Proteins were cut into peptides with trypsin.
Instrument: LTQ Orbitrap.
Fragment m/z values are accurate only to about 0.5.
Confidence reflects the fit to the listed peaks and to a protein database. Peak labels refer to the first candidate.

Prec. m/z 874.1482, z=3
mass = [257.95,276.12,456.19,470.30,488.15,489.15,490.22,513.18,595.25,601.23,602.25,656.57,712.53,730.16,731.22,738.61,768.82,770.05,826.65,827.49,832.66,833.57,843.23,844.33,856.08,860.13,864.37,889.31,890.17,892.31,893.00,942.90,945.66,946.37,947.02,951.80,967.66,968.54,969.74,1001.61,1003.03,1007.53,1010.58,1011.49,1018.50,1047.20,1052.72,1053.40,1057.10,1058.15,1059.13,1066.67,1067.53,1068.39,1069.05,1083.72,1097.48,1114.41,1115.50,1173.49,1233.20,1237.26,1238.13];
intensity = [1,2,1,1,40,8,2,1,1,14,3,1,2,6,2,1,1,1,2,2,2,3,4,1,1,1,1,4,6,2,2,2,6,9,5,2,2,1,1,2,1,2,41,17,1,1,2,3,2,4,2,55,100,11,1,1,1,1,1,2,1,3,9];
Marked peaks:
y2 276.12
y4 488.15
y5 601.23
y6 730.16
y7 843.23
b14++ 712.53
b17++ 889.31
b18++ 946.37
b19++ 1010.58
b20++ 1067.53
b23++ 1238.13
b19-H2O++ 1001.61
b20-H2O++ 1058.15
y4 isotope 489.15
y5 isotope 602.25
y6 isotope 731.22
y7 isotope 844.33
Peptide candidates:
1) IAAGEMLGKDQPVILQLLEIPDEK (prob. 99%)
Mods: none | Error: +1.3 ppm | Intensity explained: 61% | Protein: Malate dehydrogenase (mdh, B2U705) | Stretches of unproven order: I1-I14, L15-L17, P21-D22